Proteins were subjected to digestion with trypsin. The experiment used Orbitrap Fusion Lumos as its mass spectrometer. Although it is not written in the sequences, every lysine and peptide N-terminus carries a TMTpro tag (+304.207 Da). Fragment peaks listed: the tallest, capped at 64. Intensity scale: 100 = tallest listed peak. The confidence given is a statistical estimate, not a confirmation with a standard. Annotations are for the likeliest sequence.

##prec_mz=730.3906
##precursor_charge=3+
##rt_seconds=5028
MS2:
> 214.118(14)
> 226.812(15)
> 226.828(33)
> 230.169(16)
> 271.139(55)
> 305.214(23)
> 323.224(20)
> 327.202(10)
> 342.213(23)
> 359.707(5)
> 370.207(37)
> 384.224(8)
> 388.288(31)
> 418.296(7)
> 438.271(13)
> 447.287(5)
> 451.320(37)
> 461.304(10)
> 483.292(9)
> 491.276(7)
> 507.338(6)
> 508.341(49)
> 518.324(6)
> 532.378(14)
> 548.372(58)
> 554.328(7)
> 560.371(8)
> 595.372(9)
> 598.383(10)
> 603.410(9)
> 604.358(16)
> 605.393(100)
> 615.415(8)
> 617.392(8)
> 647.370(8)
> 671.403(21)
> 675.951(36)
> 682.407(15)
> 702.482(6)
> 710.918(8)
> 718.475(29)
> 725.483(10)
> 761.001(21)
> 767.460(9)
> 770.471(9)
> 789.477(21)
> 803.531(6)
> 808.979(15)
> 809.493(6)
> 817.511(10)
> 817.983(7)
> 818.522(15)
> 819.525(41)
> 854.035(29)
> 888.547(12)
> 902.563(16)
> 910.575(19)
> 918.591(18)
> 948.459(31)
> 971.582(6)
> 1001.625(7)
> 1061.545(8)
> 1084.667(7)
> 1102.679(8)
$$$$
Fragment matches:
ion	m/z
cleaved tag	305.214
b2	447.287
y1	451.320
y7^2+	491.276
y2	508.341
b3	518.324
y3	595.372
b4	647.370
y4	682.407
b7	948.459
b8	1061.545
Best candidate: AAAEADDIFGELSSGK
Estimated probability: 99%
Monoisotopic mass: 2188.1509 Da; Mass error: -0.4 ppm; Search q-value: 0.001; Order taken from the database: A1-A2, A5-D7, G10-L12